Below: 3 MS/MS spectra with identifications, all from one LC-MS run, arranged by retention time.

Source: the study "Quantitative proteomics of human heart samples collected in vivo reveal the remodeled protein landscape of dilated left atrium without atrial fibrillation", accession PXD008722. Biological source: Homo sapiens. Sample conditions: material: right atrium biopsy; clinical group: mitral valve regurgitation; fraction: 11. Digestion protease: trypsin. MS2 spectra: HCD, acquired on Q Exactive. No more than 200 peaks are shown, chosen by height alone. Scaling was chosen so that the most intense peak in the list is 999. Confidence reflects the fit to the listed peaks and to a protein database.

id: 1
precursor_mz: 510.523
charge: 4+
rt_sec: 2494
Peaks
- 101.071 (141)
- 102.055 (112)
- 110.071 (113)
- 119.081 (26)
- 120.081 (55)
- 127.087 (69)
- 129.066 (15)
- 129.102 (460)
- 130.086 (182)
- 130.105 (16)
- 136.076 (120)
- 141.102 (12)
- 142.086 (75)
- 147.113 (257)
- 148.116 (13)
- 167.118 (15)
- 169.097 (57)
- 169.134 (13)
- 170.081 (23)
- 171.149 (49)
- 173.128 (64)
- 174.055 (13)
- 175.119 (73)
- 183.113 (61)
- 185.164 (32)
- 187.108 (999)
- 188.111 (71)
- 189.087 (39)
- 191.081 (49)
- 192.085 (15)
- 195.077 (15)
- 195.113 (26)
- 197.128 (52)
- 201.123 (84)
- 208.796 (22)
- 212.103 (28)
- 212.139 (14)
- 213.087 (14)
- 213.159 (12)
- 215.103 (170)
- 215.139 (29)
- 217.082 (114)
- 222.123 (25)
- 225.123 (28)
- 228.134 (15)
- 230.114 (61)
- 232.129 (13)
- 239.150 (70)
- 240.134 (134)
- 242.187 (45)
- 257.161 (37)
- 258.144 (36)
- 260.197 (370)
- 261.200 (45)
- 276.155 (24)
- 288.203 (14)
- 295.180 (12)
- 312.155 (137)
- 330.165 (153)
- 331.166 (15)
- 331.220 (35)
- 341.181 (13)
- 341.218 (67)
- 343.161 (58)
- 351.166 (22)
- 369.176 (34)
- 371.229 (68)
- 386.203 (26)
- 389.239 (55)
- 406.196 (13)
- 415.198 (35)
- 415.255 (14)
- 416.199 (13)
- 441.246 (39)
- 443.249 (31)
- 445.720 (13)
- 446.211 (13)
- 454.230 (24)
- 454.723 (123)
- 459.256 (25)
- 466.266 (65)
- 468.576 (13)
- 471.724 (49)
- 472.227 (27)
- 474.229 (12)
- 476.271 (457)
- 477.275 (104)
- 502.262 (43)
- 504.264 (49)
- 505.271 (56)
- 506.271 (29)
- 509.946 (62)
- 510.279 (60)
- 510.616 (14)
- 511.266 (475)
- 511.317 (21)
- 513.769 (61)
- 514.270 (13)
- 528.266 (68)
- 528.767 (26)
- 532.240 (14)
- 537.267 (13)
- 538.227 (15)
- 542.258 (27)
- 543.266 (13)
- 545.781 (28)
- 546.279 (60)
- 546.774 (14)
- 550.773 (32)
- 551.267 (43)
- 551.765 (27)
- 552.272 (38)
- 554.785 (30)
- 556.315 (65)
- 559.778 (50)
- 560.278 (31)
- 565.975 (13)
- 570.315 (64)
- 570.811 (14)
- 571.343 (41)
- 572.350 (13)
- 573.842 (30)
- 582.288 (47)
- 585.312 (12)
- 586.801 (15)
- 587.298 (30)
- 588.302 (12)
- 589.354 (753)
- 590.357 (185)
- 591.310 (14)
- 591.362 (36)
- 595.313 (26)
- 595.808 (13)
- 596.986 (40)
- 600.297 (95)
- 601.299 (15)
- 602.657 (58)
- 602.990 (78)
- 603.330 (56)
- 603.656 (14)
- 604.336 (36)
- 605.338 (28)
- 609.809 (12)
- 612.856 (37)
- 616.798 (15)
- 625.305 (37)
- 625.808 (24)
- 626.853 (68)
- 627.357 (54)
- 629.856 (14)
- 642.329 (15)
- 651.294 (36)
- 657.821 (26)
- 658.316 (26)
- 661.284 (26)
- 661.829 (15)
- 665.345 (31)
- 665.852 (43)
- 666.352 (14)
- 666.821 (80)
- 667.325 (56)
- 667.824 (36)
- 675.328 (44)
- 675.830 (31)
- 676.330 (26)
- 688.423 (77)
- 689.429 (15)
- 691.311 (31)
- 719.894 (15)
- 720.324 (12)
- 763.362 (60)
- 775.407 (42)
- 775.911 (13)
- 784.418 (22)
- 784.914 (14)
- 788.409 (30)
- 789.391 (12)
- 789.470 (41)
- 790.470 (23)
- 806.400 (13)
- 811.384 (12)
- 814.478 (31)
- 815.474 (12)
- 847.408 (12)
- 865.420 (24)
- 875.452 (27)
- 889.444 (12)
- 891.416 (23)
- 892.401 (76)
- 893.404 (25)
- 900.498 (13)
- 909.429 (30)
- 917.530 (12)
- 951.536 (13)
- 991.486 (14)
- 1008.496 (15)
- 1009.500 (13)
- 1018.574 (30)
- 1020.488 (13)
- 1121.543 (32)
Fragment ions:
147.113	y1 +K
260.197	y2 +L
389.239	y3 +E
476.271	y4 +S
589.354	y5 +L
295.180	y5++
688.423	y6 +V
789.470	y7 +T
917.530	y8 +Q
1018.574	y9 +T
573.842	y10++ +K
719.894	y12++ +YE
784.418	y13++ +E
565.975	y14+++ +K
215.103	b2 +DV
343.161	b3 +Q
600.297	b5 +KE
763.362	b6 +Y
892.401	b7 +E
1121.543	b9 +KT
625.305	b10++ +Q
129.102	y1-H2O
130.086	y1-NH3
242.187	y2-H2O
371.229	y3-H2O
571.343	y5-H2O
900.498	y8-NH3
775.407	y13-H2O++
454.230	b4-NH3
582.288	b5-H2O
616.798	b10-NH3++
666.821	b11-H2O++
187.108	a2
173.128	internal TV-CO
183.113	internal TV-H2O
185.164	internal VL-CO
189.087	internal SE-CO
201.123	internal TV
212.103	internal TQ-H2O
213.159	internal VL
217.082	internal SE
228.134	internal VQ
230.114	internal TQ
240.134	internal KE-H2O
257.161	internal QK
258.144	internal KE
312.155	internal LSE-H2O
330.165	internal LSE
386.203	internal QKE
443.249	internal LSEL
459.256	internal KTQT
101.071	imm(Q)
102.055	imm(E)
136.076	imm(Y)
130.105	y1-H2O M+1
148.116	y1 M+1
188.111	a2 M+1
261.200	y2 M+1
331.166	internal LSE M+1
477.275	y4 M+1
572.350	y5-H2O M+1
590.357	y5 M+1
591.362	y5 M+2
601.299	b5 M+1
625.808	b10++ M+1
667.325	b11-H2O++ M+1
667.824	b11-H2O++ M+2
689.429	y6 M+1
775.911	y13-H2O++ M+1
784.914	y13++ M+1
790.470	y7 M+1
893.404	b7 M+1
Rank 1: DVQKEYEKTQTVLSELK with an M+1 precursor (confidence 0.99)
PTMs: none
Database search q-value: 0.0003

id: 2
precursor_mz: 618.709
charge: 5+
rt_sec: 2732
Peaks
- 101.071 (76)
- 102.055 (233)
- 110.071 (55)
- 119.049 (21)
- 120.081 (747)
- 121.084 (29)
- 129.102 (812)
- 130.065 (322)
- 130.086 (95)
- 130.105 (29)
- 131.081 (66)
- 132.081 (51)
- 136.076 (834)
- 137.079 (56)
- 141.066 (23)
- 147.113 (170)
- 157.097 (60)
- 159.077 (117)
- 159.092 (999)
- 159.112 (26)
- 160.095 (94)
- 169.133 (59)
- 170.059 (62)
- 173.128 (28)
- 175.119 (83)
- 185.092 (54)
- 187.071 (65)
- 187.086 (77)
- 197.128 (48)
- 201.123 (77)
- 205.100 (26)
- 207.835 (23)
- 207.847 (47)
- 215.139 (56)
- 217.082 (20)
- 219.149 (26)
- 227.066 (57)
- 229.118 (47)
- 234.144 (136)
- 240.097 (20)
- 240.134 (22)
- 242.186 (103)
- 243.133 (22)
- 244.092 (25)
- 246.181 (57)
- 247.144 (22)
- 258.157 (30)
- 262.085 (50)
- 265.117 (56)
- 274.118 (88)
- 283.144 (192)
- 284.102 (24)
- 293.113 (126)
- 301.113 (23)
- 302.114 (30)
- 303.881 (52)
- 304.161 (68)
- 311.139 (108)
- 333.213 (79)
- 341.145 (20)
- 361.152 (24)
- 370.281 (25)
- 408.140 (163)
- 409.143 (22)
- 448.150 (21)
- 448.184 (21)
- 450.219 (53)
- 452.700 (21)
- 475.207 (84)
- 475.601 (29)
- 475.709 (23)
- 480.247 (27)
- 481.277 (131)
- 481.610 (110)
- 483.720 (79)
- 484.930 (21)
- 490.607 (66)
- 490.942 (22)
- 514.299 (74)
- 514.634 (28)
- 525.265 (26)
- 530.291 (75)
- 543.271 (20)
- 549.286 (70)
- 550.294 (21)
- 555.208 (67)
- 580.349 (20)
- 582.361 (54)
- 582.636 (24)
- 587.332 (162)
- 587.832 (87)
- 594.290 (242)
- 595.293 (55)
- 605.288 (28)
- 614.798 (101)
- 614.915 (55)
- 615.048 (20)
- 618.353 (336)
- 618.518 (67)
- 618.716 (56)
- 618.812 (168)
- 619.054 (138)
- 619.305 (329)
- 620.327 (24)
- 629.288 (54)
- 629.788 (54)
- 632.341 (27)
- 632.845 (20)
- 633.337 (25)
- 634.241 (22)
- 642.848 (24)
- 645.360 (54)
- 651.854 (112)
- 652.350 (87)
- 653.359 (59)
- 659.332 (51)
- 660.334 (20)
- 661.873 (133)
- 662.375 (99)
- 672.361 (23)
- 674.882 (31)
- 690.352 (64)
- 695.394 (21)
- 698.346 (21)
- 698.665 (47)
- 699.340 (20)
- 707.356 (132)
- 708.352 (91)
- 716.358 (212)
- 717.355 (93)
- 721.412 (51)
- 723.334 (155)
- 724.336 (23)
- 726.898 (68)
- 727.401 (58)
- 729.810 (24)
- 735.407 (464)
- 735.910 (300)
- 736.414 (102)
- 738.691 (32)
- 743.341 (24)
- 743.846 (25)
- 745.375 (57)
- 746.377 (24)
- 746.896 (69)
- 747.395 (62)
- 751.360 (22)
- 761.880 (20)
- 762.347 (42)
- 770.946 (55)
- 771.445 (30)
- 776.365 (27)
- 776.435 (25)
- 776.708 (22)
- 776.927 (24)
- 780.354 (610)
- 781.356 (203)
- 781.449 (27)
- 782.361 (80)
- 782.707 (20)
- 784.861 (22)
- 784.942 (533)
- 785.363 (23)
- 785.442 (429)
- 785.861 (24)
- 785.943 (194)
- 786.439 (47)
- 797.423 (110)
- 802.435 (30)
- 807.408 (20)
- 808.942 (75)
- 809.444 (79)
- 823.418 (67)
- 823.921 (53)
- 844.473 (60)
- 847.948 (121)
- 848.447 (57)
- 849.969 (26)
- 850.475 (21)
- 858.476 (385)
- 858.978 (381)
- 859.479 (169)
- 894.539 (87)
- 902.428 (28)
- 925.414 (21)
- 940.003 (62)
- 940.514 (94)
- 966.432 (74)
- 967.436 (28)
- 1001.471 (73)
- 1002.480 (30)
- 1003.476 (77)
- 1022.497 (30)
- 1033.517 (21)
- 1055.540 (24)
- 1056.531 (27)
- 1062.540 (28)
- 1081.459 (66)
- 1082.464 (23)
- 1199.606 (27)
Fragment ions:
147.113	y1 +K
234.144	y2 +S
333.213	y3 +V
480.247	y4 +M(ox)
594.290	y5 +N
723.334	y6 +E
780.354	y7 +G
966.432	y8 +W
483.720	y8++
1081.459	y9 +D
242.186	b2 +LK
370.281	b3 +K
582.361	b5 +PD
781.449	b7 +QA
894.539	b8 +I
661.873	b12++
735.407	b13++ +F
490.607	b13+++
784.942	b14++ +V
858.476	b15++ +F
940.003	b16++ +Y
129.102	y1-H2O
130.086	y1-NH3
530.291	y5-CH4SO
659.332	y6-CH4SO
716.358	y7-CH4SO
762.347	y7-H2O
475.207	y8-NH3++
726.898	b13-NH3++
776.435	b14-NH3++
849.969	b15-NH3++
159.077	internal GE-CO
187.071	internal GE
219.149	internal FV-CO
244.092	internal DQ
247.144	internal FV
262.085	internal NM(ox)
265.117	internal YE-CO
274.118	internal DW-CO
283.144	internal FY-CO
293.113	internal YE
301.113	internal GDQ
302.114	internal DW
311.139	internal FY
341.145	internal PDQ
361.152	internal NM(ox)V
408.140	internal YED
448.150	internal GENM(ox)
448.184	internal GDQF
525.265	internal PDQAI
555.208	internal FYED
653.359	internal PDQAIK
101.071	imm(Q)
102.055	imm(E)
120.081	imm(F)
136.076	imm(Y)
159.092	imm(W)
121.084	imm(F) M+1
130.105	y1-H2O M+1
137.079	imm(Y) M+1
160.095	imm(W) M+1
409.143	internal YED M+1
475.709	y8-NH3++ M+1
490.942	b13+++ M+1
595.293	y5 M+1
660.334	y6-CH4SO M+1
662.375	b12++ M+1
717.355	y7-CH4SO M+1
724.336	y6 M+1
727.401	b13-NH3++ M+1
735.910	b13++ M+1
736.414	b13++ M+2
781.356	y7 M+1
782.361	y7 M+2
785.442	b14++ M+1
785.943	b14++ M+2
786.439	b14++ M+3
850.475	b15-NH3++ M+1
858.978	b15++ M+1
859.479	b15++ M+2
967.436	y8 M+1
1082.464	y9 M+1
Rank 1: LKKPDQAIKGDQFVFYEDWGENM(ox)VSK with an M+1 precursor (confidence 0.99)
PTMs: oxidation on M23
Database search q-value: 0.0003

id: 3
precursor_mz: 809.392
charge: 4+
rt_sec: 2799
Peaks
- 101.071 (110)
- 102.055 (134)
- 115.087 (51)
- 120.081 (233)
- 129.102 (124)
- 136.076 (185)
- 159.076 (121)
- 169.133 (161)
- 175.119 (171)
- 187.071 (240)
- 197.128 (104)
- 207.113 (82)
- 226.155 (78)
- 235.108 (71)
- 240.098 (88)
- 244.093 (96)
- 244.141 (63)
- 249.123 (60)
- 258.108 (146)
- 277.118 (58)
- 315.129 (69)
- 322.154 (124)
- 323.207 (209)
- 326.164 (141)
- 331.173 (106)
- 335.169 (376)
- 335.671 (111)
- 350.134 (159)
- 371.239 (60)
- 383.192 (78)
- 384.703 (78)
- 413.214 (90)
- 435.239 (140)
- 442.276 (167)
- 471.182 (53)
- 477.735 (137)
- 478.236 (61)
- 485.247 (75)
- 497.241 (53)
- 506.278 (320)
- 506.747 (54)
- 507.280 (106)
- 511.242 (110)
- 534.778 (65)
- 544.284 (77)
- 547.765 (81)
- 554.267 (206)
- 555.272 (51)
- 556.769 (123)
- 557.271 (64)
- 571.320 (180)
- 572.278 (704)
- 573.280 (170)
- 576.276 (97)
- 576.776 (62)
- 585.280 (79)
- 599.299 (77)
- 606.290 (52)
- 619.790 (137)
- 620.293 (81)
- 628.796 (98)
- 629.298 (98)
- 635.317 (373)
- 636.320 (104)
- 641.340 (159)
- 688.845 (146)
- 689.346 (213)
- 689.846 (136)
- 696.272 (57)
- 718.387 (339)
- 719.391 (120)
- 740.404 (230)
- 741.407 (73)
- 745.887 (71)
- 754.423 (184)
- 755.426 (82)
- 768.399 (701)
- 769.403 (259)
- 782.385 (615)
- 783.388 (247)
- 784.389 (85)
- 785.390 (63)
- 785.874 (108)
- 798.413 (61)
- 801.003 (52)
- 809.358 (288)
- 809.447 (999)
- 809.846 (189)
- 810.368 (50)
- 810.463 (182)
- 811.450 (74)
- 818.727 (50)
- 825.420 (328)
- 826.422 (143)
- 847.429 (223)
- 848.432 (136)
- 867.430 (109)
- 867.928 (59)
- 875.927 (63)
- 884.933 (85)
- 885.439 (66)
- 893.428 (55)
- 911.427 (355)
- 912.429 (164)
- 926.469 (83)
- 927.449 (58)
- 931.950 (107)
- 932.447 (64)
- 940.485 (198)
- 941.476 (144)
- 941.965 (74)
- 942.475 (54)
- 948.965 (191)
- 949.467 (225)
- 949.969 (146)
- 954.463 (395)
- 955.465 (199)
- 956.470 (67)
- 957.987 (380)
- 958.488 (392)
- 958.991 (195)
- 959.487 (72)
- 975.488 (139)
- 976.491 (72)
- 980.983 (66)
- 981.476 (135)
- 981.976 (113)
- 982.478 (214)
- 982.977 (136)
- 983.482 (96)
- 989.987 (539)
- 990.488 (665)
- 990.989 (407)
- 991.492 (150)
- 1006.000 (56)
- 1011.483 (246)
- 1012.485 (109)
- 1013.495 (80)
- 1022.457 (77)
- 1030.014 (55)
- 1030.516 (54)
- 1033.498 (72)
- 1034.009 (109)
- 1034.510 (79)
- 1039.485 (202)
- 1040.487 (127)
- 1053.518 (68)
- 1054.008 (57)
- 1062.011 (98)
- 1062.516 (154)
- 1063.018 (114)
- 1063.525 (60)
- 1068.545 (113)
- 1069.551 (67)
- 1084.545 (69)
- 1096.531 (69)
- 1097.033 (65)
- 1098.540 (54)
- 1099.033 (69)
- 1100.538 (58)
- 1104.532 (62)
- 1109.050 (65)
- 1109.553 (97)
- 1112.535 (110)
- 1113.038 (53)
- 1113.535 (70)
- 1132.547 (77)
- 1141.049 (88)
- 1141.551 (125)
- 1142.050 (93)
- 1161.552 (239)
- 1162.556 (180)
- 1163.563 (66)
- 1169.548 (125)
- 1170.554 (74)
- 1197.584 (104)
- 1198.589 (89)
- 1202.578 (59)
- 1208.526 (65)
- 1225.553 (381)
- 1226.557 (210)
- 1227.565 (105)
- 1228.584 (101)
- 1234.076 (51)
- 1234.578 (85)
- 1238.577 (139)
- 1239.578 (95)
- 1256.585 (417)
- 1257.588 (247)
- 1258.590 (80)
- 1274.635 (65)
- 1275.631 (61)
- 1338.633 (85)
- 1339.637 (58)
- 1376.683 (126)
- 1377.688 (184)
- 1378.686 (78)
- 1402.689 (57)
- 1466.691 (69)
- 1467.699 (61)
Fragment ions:
175.119	y1 +R
322.154	y2 +M(ox)
435.239	y3 +L
506.278	y4 +A
635.317	y5 +E
782.385	y6 +F
911.427	y7 +E
1039.485	y8 +Q
1225.553	y10 +GE
1338.633	y11 +I
1466.691	y12 +Q
989.987	y16++
1033.498	y17++ +S
1062.011	y18++ +G
1141.049	y20++ +GT
1234.076	y22++ +GE
244.141	b2 +SR
331.173	b3 +S
485.247	b5 +PG
572.278	b6 +S
335.169	b7++ +P
768.399	b8 +V
384.703	b8++
825.420	b9 +G
413.214	b9++
954.463	b10 +E
477.735	b10++
1011.483	b11 +G
1112.535	b12 +T
556.769	b12++
1169.548	b13 +G
585.280	b13++
1256.585	b14 +S
628.796	b14++
884.933	b18++
948.965	b19++ +Q
1034.009	b21++ +IG
1098.540	b22++ +E
371.239	y3-CH4SO
442.276	y4-CH4SO
571.320	y5-CH4SO
718.387	y6-CH4SO
847.429	y7-CH4SO
975.488	y8-CH4SO
1022.457	y8-NH3
511.242	y8-H2O++
1104.532	y9-CH4SO
1161.552	y10-CH4SO
1208.526	y10-NH3
1274.635	y11-CH4SO
1402.689	y12-CH4SO
957.987	y16-CH4SO++
980.983	y16-H2O++
981.476	y16-NH3++
1030.014	y18-CH4SO++
1109.050	y20-CH4SO++
554.267	b6-H2O
326.164	b7-H2O++
497.241	b11-H2O++
547.765	b12-H2O++
576.276	b13-H2O++
1238.577	b14-H2O
619.790	b14-H2O++
875.927	b18-H2O++
544.284	a6
740.404	a8
926.469	a10
1141.551	a13
1228.584	a14
159.076	internal GT
169.133	internal PV-CO
187.071	internal GE
197.128	internal PV
226.155	internal PK
240.098	internal EQ-H2O
244.093	internal GEG
249.123	internal EF-CO
258.108	internal EQ
277.118	internal EF
315.129	internal GEQ
323.207	internal PPK
383.192	internal PVGE
641.340	internal PPKW(kyn)Q
754.423	internal PPKW(kyn)QI
101.071	imm(Q)
102.055	imm(E)
120.081	imm(F)
335.671	b7++ M+1
478.236	b10++ M+1
507.280	y4 M+1
555.272	b6-H2O M+1
557.271	b12++ M+1
573.280	b6 M+1
576.776	b13-H2O++ M+1
620.293	b14-H2O++ M+1
629.298	b14++ M+1
636.320	y5 M+1
719.391	y6-CH4SO M+1
741.407	a8 M+1
755.426	internal PPKW(kyn)QI M+1
769.403	b8 M+1
783.388	y6 M+1
784.389	y6 M+2
785.390	y6 M+3
826.422	b9 M+1
848.432	y7-CH4SO M+1
885.439	b18++ M+1
912.429	y7 M+1
949.467	b19++ M+1
949.969	b19++ M+2
955.465	b10 M+1
956.470	b10 M+2
958.488	y16-CH4SO++ M+1
958.991	y16-CH4SO++ M+2
959.487	y16-CH4SO++ M+3
976.491	y8-CH4SO M+1
981.976	y16-NH3++ M+1
982.478	y16-NH3++ M+2
982.977	y16-NH3++ M+3
990.488	y16++ M+1
990.989	y16++ M+2
991.492	y16++ M+3
1012.485	b11 M+1
1013.495	b11 M+2
1030.516	y18-CH4SO++ M+1
1034.510	b21++ M+1
1040.487	y8 M+1
1062.516	y18++ M+1
1063.018	y18++ M+2
1063.525	y18++ M+3
1099.033	b22++ M+1
1109.553	y20-CH4SO++ M+1
1113.535	b12 M+1
1162.556	y10-CH4SO M+1
1163.563	y10-CH4SO M+2
1170.554	b13 M+1
1226.557	y10 M+1
1227.565	y10 M+2
1234.578	y22++ M+1
1239.578	b14-H2O M+1
1257.588	b14 M+1
1258.590	b14 M+2
1275.631	y11-CH4SO M+1
1339.637	y11 M+1
1467.699	y12 M+1
Rank 1: SRSPGSPVGEGTGSPPKW(kyn)QIGEQEFEALM(ox)R (confidence 0.85) or something unlisted (confidence 0.15)
PTMs: oxidation to kynurenine on W18 and oxidation on M29
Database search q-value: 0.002